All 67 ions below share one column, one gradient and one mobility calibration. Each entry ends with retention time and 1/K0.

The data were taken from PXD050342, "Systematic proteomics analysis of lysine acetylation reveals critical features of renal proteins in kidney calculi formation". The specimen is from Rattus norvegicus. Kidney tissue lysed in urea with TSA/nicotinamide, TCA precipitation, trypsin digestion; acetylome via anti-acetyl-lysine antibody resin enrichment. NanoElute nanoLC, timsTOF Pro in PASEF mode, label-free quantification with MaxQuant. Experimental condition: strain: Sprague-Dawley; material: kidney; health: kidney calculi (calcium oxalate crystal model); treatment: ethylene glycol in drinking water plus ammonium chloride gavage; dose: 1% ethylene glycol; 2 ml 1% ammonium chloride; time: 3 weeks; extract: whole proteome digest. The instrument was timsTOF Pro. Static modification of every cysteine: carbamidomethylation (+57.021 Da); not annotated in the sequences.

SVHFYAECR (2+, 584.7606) RT 16.9 min; 1/K0 = 0.920
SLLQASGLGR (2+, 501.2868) RT 38.2 min; 1/K0 = 0.867
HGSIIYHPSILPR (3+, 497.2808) RT 36.6 min; 1/K0 = 0.871
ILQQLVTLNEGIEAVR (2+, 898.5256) RT 75.2 min; 1/K0 = 1.145
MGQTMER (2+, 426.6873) RT 8.0 min; 1/K0 = 0.792
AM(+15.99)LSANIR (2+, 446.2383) RT 17.4 min; 1/K0 = 0.827
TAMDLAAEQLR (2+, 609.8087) RT 42.1 min; 1/K0 = 0.939
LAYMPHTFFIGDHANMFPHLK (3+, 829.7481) RT 69.3 min; 1/K0 = 1.088
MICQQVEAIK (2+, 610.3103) RT 29.2 min; 1/K0 = 0.980
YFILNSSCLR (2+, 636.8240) RT 56.6 min; 1/K0 = 0.963
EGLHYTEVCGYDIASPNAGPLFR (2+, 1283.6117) RT 68.2 min; 1/K0 = 1.355
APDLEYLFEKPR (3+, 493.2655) RT 60.6 min; 1/K0 = 0.827
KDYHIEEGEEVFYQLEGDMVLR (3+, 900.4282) RT 78.3 min; 1/K0 = 0.995
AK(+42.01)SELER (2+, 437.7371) RT 6.5 min; 1/K0 = 0.813
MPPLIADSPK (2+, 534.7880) RT 40.9 min; 1/K0 = 0.900
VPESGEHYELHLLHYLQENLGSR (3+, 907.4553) RT 69.0 min; 1/K0 = 1.056
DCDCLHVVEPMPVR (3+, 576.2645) RT 46.2 min; 1/K0 = 0.898
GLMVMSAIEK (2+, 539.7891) RT 53.1 min; 1/K0 = 0.868
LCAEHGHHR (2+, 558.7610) RT 4.0 min; 1/K0 = 0.886
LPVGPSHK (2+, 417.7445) RT 8.9 min; 1/K0 = 0.794
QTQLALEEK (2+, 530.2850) RT 20.2 min; 1/K0 = 0.893
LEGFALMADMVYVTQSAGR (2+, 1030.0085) RT 82.3 min; 1/K0 = 1.239
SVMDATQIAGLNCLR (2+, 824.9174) RT 63.3 min; 1/K0 = 1.092
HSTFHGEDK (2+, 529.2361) RT 5.9 min; 1/K0 = 0.850
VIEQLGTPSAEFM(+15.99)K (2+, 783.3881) RT 42.8 min; 1/K0 = 1.058
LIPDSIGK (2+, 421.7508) RT 27.9 min; 1/K0 = 0.784
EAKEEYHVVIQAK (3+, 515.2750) RT 17.3 min; 1/K0 = 0.870
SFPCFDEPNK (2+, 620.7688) RT 40.0 min; 1/K0 = 0.932
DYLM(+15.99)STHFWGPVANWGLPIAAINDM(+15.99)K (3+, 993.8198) RT 81.1 min; 1/K0 = 1.056
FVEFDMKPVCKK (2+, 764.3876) RT 33.4 min; 1/K0 = 1.075
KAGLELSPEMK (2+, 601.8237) RT 27.1 min; 1/K0 = 0.967
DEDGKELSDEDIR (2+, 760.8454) RT 17.0 min; 1/K0 = 1.043
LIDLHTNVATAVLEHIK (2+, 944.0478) RT 72.7 min; 1/K0 = 1.277
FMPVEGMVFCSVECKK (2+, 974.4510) RT 64.6 min; 1/K0 = 1.247
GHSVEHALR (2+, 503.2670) RT 6.5 min; 1/K0 = 0.879
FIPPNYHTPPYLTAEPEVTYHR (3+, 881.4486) RT 54.8 min; 1/K0 = 1.034
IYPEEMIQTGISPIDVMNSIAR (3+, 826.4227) RT 81.6 min; 1/K0 = 0.975
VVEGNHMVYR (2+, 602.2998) RT 12.1 min; 1/K0 = 0.944
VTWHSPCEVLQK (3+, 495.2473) RT 35.3 min; 1/K0 = 0.770
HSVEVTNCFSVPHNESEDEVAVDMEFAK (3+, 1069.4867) RT 58.2 min; 1/K0 = 1.154
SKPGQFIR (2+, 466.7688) RT 11.0 min; 1/K0 = 0.840
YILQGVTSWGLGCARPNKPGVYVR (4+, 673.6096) RT 62.3 min; 1/K0 = 0.941
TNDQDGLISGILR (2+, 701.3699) RT 66.0 min; 1/K0 = 1.011
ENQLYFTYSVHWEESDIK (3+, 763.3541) RT 66.0 min; 1/K0 = 0.944
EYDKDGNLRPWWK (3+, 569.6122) RT 38.6 min; 1/K0 = 0.876
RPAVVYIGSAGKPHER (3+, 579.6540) RT 12.4 min; 1/K0 = 0.939
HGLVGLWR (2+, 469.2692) RT 40.5 min; 1/K0 = 0.847
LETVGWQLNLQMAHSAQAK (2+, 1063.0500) RT 61.0 min; 1/K0 = 1.313
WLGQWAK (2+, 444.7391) RT 43.2 min; 1/K0 = 0.797
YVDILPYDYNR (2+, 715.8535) RT 59.2 min; 1/K0 = 1.001
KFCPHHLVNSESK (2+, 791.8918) RT 8.0 min; 1/K0 = 1.052
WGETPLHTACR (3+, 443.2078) RT 21.9 min; 1/K0 = 0.805
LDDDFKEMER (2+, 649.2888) RT 26.0 min; 1/K0 = 0.969
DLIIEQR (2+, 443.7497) RT 30.4 min; 1/K0 = 0.838
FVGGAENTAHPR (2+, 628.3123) RT 8.7 min; 1/K0 = 0.983
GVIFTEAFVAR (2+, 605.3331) RT 65.9 min; 1/K0 = 0.934
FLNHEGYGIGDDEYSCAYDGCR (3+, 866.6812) RT 43.6 min; 1/K0 = 0.980
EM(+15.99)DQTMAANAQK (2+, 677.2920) RT 8.1 min; 1/K0 = 0.975
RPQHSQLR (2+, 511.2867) RT 4.7 min; 1/K0 = 0.862
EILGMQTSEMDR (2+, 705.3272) RT 41.0 min; 1/K0 = 0.995
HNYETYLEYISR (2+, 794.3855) RT 52.9 min; 1/K0 = 1.079
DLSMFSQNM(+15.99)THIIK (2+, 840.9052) RT 34.5 min; 1/K0 = 1.136
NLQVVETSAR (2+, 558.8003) RT 21.7 min; 1/K0 = 0.891
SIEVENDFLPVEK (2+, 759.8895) RT 61.2 min; 1/K0 = 1.034
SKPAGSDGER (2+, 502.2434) RT 4.0 min; 1/K0 = 0.835
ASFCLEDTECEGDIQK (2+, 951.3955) RT 41.0 min; 1/K0 = 1.138
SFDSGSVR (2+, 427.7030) RT 11.1 min; 1/K0 = 0.775